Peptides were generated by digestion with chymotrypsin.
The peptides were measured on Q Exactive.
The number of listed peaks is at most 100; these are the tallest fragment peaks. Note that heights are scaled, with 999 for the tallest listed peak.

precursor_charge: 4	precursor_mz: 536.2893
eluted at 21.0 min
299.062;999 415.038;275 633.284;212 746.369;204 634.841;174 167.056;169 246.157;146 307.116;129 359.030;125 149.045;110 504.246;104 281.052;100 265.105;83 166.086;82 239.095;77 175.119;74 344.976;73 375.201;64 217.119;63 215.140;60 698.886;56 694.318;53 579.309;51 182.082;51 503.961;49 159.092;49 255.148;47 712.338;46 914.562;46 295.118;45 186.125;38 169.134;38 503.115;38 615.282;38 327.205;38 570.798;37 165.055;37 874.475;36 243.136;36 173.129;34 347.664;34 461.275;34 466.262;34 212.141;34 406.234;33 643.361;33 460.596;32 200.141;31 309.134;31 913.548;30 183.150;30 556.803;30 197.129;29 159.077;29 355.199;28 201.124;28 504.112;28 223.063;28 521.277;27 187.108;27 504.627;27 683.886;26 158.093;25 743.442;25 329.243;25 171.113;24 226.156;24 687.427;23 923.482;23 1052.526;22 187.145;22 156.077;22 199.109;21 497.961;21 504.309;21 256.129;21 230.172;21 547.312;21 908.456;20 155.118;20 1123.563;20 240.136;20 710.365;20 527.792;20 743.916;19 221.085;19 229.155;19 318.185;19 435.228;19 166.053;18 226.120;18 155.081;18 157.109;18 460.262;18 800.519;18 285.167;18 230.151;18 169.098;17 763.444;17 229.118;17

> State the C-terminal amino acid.
Residue: arginine (R).

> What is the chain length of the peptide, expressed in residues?
It has 18 residues.

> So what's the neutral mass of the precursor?
(m/z − 1.00728) × 4 = 2141.128 Da.

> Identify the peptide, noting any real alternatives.
AGQRRLEEEAKKLEEEAR (confidence 99%)

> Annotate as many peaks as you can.
| m/z | ion |
|---|---|
| 157.109 | y1-H2O |
| 158.093 | y1-NH3 |
| 175.119 | y1 |
| 246.157 | y2 |
| 285.167 | b5++ |
| 375.201 | y3 |
| 406.234 | b7++ |
| 466.262 | b12+++ |
| 503.961 | b13+++ |
| 504.246 | y4 |
| 570.798 | b10++ |
| 615.282 | y5-H2O |
| 633.284 | y5 |
| 634.841 | b11++ |
| 698.886 | b12++ |
| 746.369 | y6 |
| 874.475 | y7 |
| 923.482 | b8-NH3 |
| 1052.526 | b9-NH3 |
| 1123.563 | b10-NH3 |

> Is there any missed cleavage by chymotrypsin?
It contains 2, located after L6 and L13.

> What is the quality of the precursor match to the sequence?
theoretical_mz=536.2870; error=+4.3 ppm.

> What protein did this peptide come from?
OmpA-like domain-containing protein (NITMOv2_2507, A0A0K2GD97), residues 94 to 111.